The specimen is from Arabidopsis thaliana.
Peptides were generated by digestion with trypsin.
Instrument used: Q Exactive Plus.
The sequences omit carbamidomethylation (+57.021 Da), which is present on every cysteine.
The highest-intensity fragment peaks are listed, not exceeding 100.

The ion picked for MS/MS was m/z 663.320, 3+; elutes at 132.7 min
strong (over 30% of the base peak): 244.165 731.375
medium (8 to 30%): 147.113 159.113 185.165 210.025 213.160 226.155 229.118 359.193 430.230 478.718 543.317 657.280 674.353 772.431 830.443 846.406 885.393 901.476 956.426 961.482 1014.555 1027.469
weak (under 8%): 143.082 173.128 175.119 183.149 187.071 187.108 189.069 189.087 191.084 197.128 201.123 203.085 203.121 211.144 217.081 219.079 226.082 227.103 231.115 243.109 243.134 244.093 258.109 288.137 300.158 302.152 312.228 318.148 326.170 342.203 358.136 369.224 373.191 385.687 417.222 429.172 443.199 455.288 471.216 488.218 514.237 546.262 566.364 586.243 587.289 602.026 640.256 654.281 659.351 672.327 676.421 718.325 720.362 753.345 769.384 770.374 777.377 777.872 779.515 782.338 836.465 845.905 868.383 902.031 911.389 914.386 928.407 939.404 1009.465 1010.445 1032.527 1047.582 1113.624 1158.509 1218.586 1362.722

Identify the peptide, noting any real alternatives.
VENQDAIDAAMVGMLADPK (prob. 0.99)

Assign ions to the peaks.
147.113 y1, 244.165 y2, 359.193 y3, 430.230 y4, 543.317 y5, 674.353 y6, 731.375 y7, 830.443 y8, 961.482 y9, 1032.527 y10, 1218.586 y12, 229.118 b2, 471.216 b4, 586.243 b5, 657.280 b6, 770.374 b7, 885.393 b8, 956.426 b9, 1027.469 b10, 1158.509 b11, 226.155 y2-18, 640.256 b6-17, 753.345 b7-17, 939.404 b9-17, 1009.465 b10-18, 1010.445 b10-17, 201.123 a2, 143.082 int(AA), 187.071 int(DA), 189.069 int(GM), 203.085 int(AM), 203.121 int(MV-28), 226.082 int(EN-18), 231.115 int(MV), 243.109 int(NQ), 244.093 int(EN), 258.109 int(DAA), 288.137 int(MVG), 302.152 int(AMV), 358.136 int(NQD), 373.191 int(AAMV), 429.172 int(NQDA)

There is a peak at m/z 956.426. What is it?
m/z 956.426 is labelled b9, which refers to the first 9 residues (VENQDAIDA), charge 1+.

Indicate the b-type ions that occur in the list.
b2, b4, b5, b6, b7, b8, b9, b10 and b11.

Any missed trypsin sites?
Count: 0.